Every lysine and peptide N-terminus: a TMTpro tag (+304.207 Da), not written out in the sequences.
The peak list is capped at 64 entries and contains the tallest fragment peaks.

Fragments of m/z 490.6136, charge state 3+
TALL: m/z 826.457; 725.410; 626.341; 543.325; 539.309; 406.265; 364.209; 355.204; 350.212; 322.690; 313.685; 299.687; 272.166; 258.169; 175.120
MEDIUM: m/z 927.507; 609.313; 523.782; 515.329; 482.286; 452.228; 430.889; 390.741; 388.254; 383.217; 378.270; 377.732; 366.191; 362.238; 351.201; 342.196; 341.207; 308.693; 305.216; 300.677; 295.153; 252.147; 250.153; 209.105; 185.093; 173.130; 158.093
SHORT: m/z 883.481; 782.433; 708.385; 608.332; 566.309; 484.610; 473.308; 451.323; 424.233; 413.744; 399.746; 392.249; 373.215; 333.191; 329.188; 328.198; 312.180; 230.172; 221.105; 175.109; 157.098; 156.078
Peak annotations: 175.12 -> y1, 312.18 -> y2, 383.22 -> y3, 482.29 -> y4, 539.31 -> y5, 626.34 -> y6, 725.41 -> y7, 826.46 -> y8, 927.51 -> y9, 406.27 -> b1, 543.33 -> b2, 272.17 -> b2²⁺, 322.69 -> b3²⁺, 373.22 -> b4²⁺, 158.09 -> y1-NH3, 295.15 -> y2-NH3, 366.19 -> y3-NH3, 608.33 -> y6-H2O, 609.31 -> y6-NH3, 708.39 -> y7-NH3, 523.78 -> y10-H2O²⁺, 313.69 -> b3-H2O²⁺, 364.21 -> b4-H2O²⁺, 413.74 -> b5-H2O²⁺, 378.27 -> a1, 515.33 -> a2, 484.61 -> parent-H2O³⁺, 157.10 -> int GV, 209.11 -> int AH, 305.22 -> tag ion
Top candidate: THTTVSGVAHR
Estimated probability: 0.99
Other possibilities: none
Elemental formula: C56[13C]7H105N19[15N]2O19; Calculated mass: 1468.8071 Da; Precursor mass error: +8.1 ppm; Share of listed intensity explained: 65%; Taxon: Mus musculus; Precursor neutral mass: 1468.819 Da; Residues whose order the peaks leave open: none

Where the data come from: The sample under study is from Mus musculus. Conditions of this sample: run type: fraction series; material: cerebellum; fraction: 54. Protease used: trypsin. Recorded with HCD fragmentation (instrument: Orbitrap Exploris 480).